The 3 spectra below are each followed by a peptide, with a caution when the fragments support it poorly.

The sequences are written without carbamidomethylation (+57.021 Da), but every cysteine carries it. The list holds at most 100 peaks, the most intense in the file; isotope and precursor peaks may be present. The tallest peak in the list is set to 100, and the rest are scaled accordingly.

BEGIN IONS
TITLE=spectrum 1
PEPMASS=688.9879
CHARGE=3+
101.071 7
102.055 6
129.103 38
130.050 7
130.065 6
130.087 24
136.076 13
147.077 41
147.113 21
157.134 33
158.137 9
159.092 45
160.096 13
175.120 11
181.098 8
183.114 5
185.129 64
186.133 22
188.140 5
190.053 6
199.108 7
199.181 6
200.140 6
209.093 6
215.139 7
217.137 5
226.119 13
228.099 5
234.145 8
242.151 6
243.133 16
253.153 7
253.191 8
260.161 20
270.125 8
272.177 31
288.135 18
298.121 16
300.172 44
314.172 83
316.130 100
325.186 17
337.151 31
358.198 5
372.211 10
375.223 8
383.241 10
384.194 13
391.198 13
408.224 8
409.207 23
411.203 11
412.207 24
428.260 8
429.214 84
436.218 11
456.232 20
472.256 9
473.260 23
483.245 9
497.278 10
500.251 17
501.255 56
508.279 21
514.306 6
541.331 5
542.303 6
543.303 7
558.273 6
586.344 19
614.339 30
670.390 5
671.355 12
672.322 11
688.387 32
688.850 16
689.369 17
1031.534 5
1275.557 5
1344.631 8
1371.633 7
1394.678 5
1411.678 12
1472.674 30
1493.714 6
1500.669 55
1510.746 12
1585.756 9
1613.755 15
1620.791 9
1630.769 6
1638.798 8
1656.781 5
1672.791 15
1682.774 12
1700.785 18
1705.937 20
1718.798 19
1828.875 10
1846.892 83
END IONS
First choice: not identified

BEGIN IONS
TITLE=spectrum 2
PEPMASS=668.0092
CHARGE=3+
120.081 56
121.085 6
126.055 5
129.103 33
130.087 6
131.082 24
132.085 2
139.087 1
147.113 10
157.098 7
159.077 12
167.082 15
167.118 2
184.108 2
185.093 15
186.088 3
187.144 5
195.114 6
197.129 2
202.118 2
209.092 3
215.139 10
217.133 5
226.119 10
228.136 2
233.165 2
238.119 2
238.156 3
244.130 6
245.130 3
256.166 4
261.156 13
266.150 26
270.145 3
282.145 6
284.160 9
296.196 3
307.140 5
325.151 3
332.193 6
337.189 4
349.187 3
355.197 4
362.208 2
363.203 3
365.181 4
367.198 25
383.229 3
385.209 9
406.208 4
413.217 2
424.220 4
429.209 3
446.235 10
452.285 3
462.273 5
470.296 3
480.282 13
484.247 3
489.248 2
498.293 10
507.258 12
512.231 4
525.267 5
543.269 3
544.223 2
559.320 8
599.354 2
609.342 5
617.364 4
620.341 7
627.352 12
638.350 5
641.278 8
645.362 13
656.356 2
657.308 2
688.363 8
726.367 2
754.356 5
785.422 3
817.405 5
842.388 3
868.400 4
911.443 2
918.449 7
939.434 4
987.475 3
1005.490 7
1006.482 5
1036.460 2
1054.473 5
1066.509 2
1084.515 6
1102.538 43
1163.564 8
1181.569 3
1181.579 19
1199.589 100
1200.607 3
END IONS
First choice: AAP(ox)SVTLFPPSSEELQANK (low)
Annotation: y1 at 147.113, y2 at 261.156, y2++ at 131.082, y3 at 332.193, y8 at 918.449, y9 at 1005.490, y10 at 1102.538, y11 at 1199.589, b6 at 543.269, b7 at 656.356, y1-H2O at 129.103, y1-NH3 at 130.087, y2-NH3 at 244.130, y9-H2O at 987.475, y10-H2O at 1084.515, y11-H2O at 1181.579, b3-H2O at 238.119, b4-H2O at 325.151, b5-H2O at 424.220, b6-H2O at 525.267, b7-H2O at 638.350, b8-H2O at 785.422, a3 at 228.136, int. AP(ox)-CO at 157.098, int. PP-CO at 167.118, int. AP(ox) at 185.093, int. AN at 186.088, int. TL-CO at 187.144, int. PP at 195.114, int. TL-H2O at 197.129, int. TL at 215.139, int. FP-CO at 217.133, int. FP at 245.130, int. PPS at 282.145, int. TLF at 362.208, imm F at 120.081, imm F isotope at 121.085

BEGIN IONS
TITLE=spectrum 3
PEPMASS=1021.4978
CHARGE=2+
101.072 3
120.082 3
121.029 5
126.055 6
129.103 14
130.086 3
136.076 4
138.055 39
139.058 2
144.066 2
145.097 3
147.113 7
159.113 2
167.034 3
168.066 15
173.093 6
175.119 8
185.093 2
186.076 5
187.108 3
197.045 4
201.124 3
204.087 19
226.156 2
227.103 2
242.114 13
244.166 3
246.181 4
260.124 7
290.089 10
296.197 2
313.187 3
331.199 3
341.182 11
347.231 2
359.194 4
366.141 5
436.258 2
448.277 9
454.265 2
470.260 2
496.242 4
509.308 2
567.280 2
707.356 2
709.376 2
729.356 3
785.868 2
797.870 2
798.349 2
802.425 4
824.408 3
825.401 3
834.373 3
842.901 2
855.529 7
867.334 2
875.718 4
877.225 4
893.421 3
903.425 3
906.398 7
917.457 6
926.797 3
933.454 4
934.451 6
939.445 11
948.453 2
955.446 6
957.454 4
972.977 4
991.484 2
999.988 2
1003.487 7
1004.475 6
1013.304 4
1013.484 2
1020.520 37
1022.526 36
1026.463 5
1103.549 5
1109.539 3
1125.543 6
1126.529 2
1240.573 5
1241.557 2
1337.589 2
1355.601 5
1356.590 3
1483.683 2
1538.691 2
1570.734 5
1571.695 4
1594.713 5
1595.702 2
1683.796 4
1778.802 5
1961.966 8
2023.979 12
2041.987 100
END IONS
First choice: TASVLSKDDVAPESGDTTVK plus a sodium ion in place of a proton (+21.982 Da), site not determined (fairly high)
Protein match: Ribosomal L1 domain-containing protein 1 (RSL1D1, O76021)
Annotation: y1 at 147.113, y2 at 246.181, y3 at 347.231, y4 at 448.277, y7 at 707.356, y9 at 933.454, y10 at 1004.475, y11 at 1103.549, y12 at 1240.573, y13 at 1355.601, y14 at 1483.683, y15 at 1570.734, y15++ at 785.868, y16 at 1683.796, b2 at 173.093, b3 at 260.124, b4 at 359.194, b8 at 802.425, b9 at 939.445, b11 at 1109.539, b16 at 1594.713, b16++ at 797.870, b19++ at 948.453, y1-H2O at 129.103, y1-NH3 at 130.086, y13-H2O at 1337.589, b3-H2O at 242.114, b4-H2O at 341.182, b5-H2O at 454.265, b18-H2O at 1778.802, a2 at 145.097, a4 at 331.199, prec at 2041.987

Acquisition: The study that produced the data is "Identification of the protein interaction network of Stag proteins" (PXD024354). This one is from Homo sapiens. For digestion, trypsin was used. The instrument was Q Exactive. Multiply charged fragments may be listed at their singly charged m/z, since the data were charge-deconvoluted.